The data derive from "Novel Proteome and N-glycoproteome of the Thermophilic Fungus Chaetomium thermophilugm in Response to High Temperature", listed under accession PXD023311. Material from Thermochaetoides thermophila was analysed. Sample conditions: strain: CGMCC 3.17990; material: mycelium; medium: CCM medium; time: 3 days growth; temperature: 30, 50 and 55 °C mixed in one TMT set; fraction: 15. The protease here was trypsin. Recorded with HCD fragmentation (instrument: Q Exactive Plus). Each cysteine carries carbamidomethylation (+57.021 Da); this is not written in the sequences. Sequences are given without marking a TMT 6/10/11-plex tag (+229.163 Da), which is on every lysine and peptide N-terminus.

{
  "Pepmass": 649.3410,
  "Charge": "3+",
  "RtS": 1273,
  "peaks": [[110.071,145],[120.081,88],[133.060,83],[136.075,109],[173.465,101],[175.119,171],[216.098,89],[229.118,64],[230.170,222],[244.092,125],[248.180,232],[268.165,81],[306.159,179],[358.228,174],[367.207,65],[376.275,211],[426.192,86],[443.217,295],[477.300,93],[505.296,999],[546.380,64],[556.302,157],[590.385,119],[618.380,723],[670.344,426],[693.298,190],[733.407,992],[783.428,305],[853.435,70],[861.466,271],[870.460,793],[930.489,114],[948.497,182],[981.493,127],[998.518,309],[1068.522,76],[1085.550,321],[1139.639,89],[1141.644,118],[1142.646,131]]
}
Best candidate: GAFIDQSQSLNIHMR
Confidence: 0.99
Formula: C81[13C]4H137N24[15N]O25S
Precursor mass error: -1.6 ppm
Intensity explained: 84%
Backbone bonds with an ion: 13 of 14
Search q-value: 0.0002
Protein match: Ribonucleoside-diphosphate reductase (CTHT_0007080, G0RYL1)
Position in protein: 700-714
Taxon: Chaetomium thermophilum
Order not fixed by the main ion series: G1-A2
Ions assigned: 175.119 = y1 +R, 306.159 = y2 +M, 443.217 = y3 +H, 556.302 = y4 +I, 670.344 = y5 +N, 783.428 = y6 +L, 870.460 = y7 +S, 998.518 = y8 +Q, 1085.550 = y9 +S, 358.228 = b2 +GA, 505.296 = b3 +F, 618.380 = b4 +I, 733.407 = b5 +D, 861.466 = b6 +Q, 948.497 = b7 +S, 426.192 = y3-NH3, 853.435 = y7-NH3, 981.493 = y8-NH3, 1068.522 = y9-NH3, 930.489 = b7-H2O, 477.300 = a3, 590.385 = a4, 216.098 = QS internal, 229.118 = ID internal, 244.092 = DQ internal, 110.071 = immonium H, 120.081 = immonium F, 230.170 = tag ion